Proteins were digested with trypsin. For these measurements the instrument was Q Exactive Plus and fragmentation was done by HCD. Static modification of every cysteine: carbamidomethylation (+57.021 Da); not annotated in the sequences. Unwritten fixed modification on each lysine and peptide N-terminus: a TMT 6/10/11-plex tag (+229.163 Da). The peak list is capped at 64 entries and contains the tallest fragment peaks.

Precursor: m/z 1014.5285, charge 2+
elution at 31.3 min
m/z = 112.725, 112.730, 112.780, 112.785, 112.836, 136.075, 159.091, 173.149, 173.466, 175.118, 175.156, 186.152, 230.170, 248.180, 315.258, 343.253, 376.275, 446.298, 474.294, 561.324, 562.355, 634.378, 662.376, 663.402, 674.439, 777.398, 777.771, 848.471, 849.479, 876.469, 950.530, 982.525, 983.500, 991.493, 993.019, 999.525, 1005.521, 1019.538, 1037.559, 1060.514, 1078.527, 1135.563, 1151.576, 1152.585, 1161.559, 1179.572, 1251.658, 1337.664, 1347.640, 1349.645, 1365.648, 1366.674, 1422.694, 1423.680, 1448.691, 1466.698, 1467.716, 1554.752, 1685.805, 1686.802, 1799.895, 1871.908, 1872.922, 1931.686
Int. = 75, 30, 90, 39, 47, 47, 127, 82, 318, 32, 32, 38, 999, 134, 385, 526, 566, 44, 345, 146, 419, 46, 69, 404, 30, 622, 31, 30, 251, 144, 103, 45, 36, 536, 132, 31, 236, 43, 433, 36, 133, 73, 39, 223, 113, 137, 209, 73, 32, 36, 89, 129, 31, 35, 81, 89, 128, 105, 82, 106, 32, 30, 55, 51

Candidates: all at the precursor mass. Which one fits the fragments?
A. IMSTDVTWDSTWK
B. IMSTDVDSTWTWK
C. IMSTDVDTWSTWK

Choice B (IMSTDVDSTWTWK).

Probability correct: 0.99
Fragment matches: y1 376.275 | y2 562.355 | y3 663.402 | y4 849.479 | y5 950.530 | y6 1037.559 | y7 1152.585 | y8 1251.658 | y9 1366.674 | y10 1467.716 | y11 1554.752 | y12 1685.805 | b1 343.253 | b2 474.294 | b3 561.324 | b4 662.376 | b5 777.398 | b6 876.469 | b7 991.493 | b8 1078.527 | b9 1179.572 | b10 1365.648 | b11 1466.698 | y7-NH3 1135.563 | y9-NH3 1349.645 | b8-H2O 1060.514 | b9-H2O 1161.559 | b10-H2O 1347.640 | b11-H2O 1448.691 | a1 315.258 | a2 446.298 | a4 634.378 | a6 848.471 | a9 1151.576 | a10 1337.664 | precursor-H2O++ 1005.521 | Imm-W 159.091 | whole tag 230.170 | y12 13C 1686.802